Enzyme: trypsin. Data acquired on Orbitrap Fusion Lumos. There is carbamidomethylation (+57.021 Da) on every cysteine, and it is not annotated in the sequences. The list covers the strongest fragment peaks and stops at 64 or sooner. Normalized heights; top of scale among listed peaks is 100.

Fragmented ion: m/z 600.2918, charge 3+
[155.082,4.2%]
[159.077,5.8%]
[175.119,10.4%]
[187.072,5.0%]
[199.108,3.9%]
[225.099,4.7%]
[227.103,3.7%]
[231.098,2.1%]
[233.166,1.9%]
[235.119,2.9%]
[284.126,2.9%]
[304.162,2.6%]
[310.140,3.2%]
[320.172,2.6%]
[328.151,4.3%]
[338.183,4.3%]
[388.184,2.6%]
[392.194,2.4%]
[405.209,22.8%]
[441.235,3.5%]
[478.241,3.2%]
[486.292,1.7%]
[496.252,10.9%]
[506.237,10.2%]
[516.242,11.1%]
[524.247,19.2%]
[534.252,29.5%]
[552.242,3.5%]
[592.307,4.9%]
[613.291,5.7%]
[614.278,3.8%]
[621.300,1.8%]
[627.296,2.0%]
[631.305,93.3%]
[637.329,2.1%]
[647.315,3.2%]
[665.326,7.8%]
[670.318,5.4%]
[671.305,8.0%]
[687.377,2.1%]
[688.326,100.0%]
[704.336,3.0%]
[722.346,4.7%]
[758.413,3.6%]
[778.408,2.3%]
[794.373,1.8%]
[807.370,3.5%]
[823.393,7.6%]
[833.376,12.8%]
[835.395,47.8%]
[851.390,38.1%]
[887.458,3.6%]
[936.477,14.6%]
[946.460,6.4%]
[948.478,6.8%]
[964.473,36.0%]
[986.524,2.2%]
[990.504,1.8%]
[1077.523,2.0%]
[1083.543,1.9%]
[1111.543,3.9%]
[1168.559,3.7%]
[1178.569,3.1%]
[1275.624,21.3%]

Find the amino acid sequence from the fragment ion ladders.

The precursor's neutral mass is 1797.854 Da, given m/z 600.2918 and charge 3+.

Start at 19.018 (water plus a proton) and follow the y series from the C-terminus:
y1 175.119: +156.101 = R
y2 304.162: +129.043 = E
y3 405.209: +101.047 = T
y4 534.252: +129.043 = E
y5 631.305: +97.053 = P
y6 688.326: +57.021 = G
y7 835.395: +147.069 = F
y8 948.478: +113.083 = L/I
y9 1077.523: +129.045 = E
y10 1178.569: +101.046 = T
y11 1275.624: +97.055 = P
Gap between the last y ion and the whole peptide (MH+): 523.24 = residues not identified by this step

b ladder from the N-terminus, baseline proton = 1.007:
b(n) 187.072: +186.065 = a gap consistent with W, or A + D, or E + G
b(n) 524.247: +337.175 = residues not identified by this step
b(n) 621.300: +97.053 = P
b(n) 722.346: +101.046 = T
b(n) 851.390: +129.044 = E
b(n) 964.473: +113.083 = L/I
b(n) 1111.543: +147.070 = F
b(n) 1168.559: +57.016 = G

What the steps support is (186.065 Da)(337.175 Da)PTELFGPETER; they leave the rest open. Each L may be isoleucine.

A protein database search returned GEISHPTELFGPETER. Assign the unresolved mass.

186.065 = GE (calculated 186.064)
337.175 = ISH (calculated 337.175)
The peptide's calculated mass is 1797.853 Da.

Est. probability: 99%
Assigned peaks: y(6) (688.326); y(5) (631.305); y(7) (835.395); b(8) (851.390); b(9) (964.473); y(4) (534.252); y(3) (405.209); y(11) (1275.624); b(5) (524.247); a(9) (936.477); b(8)-H2O (833.376); y(4)-H2O (516.242); a(5) (496.252); y(1) (175.119); b(5)-H2O (506.237); y(6)-NH3 (671.305); a(8) (823.393); y(8) (948.478); b(9)-H2O (946.460); a(2) (159.077); y(5)-H2O (613.291); y(6)-H2O (670.318); b(2) (187.072); internal SH (225.099); b(7) (722.346); internal PTE (328.151); internal ISH (338.183); internal GP (155.082); b(10) (1111.543); internal PT (199.108); y(5)-NH3 (614.278); internal PE (227.103); b(11) (1168.559); internal PTEL (441.235); internal PTE-H2O (310.140); y(10) (1178.569); b(7)-H2O (704.336); internal HP (235.119); internal GPE (284.126); internal ISH-H2O (320.172); y(3)-NH3 (388.184); y(2) (304.162); internal TE (231.098); y(9) (1077.523); a(10) (1083.543); b(6) (621.300)